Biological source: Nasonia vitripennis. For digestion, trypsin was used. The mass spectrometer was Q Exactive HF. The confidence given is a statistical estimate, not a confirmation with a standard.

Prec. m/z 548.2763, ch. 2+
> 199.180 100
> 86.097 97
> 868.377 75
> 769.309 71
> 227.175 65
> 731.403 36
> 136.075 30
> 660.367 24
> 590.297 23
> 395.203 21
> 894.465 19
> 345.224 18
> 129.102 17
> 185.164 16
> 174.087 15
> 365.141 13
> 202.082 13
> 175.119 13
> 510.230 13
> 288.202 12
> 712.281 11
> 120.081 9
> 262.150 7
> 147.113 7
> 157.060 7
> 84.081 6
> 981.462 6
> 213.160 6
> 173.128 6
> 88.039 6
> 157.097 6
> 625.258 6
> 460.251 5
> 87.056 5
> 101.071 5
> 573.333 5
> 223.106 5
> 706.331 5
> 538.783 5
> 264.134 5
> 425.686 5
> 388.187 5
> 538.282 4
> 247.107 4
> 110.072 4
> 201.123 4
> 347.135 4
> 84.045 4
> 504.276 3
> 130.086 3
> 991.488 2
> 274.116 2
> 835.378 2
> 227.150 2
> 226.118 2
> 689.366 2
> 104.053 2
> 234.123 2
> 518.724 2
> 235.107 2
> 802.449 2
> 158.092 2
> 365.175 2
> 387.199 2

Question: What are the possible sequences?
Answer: NSYASIDGIR (0.99)

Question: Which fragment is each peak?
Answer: 86.10 (immonium L/I), 731.40 (y7), 136.08 (immonium Y), 660.37 (y6), 894.47 (y8), 345.22 (y3), 174.09 (a2), 365.14 (b3), 202.08 (b2), 175.12 (y1), 288.20 (y2), 88.04 (immonium D), 460.25 (y4), 87.06 (a1), 573.33 (y5), 347.14 (b3-18), 158.09 (y1-17)

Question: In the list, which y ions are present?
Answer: y1, y2, y3, y4, y5, y6, y7 and y8.

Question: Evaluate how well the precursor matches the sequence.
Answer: The theoretical value, m/z 548.2751, yields a relative error of +2.2 ppm.

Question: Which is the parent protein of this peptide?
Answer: Uncharacterized protein (100118179, A0A7M7G8H8), residues 219 to 228.